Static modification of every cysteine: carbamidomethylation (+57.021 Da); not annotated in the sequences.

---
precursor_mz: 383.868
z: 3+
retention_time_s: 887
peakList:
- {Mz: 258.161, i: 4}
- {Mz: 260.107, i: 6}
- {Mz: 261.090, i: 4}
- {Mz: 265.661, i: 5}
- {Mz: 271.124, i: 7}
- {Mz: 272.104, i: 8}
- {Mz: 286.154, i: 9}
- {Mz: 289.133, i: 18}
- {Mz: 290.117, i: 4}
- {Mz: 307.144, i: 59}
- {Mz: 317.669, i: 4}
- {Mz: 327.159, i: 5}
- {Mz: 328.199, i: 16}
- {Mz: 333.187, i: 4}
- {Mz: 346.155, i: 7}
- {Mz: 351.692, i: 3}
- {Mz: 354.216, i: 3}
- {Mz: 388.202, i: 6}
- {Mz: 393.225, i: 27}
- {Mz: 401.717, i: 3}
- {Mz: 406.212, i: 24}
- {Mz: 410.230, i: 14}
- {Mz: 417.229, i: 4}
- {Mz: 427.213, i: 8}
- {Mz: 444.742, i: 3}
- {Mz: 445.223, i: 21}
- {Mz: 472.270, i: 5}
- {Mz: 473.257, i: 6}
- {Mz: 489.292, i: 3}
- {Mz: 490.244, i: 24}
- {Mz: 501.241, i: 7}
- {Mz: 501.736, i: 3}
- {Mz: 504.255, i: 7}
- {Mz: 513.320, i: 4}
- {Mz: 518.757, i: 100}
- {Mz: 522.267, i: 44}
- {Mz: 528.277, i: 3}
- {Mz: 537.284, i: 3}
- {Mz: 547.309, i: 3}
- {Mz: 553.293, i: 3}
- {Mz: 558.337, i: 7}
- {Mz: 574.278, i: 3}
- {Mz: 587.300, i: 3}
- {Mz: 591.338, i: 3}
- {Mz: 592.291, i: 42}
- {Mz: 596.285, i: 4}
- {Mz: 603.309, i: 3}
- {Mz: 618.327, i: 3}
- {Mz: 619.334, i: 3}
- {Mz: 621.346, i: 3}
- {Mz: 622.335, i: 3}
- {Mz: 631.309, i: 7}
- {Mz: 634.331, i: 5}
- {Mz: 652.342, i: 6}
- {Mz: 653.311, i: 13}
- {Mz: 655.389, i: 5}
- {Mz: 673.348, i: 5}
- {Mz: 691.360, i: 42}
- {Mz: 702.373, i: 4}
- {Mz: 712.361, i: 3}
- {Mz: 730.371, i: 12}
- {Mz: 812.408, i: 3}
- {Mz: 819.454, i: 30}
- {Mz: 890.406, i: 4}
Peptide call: IGCKVWVCK
Est. probability: 99%
PTMs: only the fixed ones
Cleavages seen: 7 of 8
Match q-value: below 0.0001
Protein match: Small ribosomal subunit protein uS3 (rpsC, Q1D769)
Observed mass: 1148.582 Da
Fragment assignments:
m/z 518.757: y8^2
m/z 307.144: y2
m/z 691.360: y5
m/z 592.291: y4
m/z 819.454: y6
m/z 406.212: y3
m/z 490.244: y7^2
m/z 445.223: internal GCKV
m/z 289.133: y2-H2O
m/z 410.230: y6^2
m/z 286.154: internal VW
m/z 346.155: internal GCK
m/z 388.202: y3-H2O
m/z 260.107: internal VC
m/z 290.117: y2-NH3
m/z 258.161: internal VW-CO
m/z 513.320: internal KVWV
m/z 401.717: y6-NH3^2
m/z 574.278: y4-H2O

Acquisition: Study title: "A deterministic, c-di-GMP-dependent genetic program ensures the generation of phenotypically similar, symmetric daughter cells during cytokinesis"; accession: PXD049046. Sample from Myxococcus xanthus. Recorded for this sample: material: cells; treatment: biotin 100 µM and cephalexin 35 µg/ml; time: 4 h; medium: 1% CTT liquid medium; extract: streptavidin enrichment of biotinylated proteins, on-bead tryptic digest. Proteins were proteolysed with trypsin. The spectra come from Orbitrap Exploris 480, and fragmentation was by HCD.